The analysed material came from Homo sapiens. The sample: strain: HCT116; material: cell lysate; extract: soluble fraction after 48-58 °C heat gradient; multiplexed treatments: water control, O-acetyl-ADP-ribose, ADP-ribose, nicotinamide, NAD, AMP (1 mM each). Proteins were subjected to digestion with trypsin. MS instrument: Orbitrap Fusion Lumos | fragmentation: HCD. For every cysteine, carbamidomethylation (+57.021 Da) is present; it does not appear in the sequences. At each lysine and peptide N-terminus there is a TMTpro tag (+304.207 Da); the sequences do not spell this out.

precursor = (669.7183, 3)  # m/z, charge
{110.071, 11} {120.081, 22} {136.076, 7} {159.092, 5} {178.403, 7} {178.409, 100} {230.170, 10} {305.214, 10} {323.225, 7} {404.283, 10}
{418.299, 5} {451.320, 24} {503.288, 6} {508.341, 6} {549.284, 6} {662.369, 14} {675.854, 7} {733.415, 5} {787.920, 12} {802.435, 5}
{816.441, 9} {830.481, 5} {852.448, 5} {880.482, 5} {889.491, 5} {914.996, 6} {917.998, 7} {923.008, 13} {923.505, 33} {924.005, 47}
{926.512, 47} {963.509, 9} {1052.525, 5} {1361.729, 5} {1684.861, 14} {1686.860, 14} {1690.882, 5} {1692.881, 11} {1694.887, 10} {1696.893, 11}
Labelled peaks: 662.369 y10(2+), 305.214 cleaved tag, 503.288 y5
Sequences that fit:
1. PPSPPM(ox)SGKGTLGR selected as M+1 (confidence 0.30)
2. VEILNELYQQK plus a sodium ion in place of a proton (+21.982 Da), site not determined (confidence 0.05)
Different peptides fit this precursor.
Neutral mass: 2006.133 Da (M+1 peak)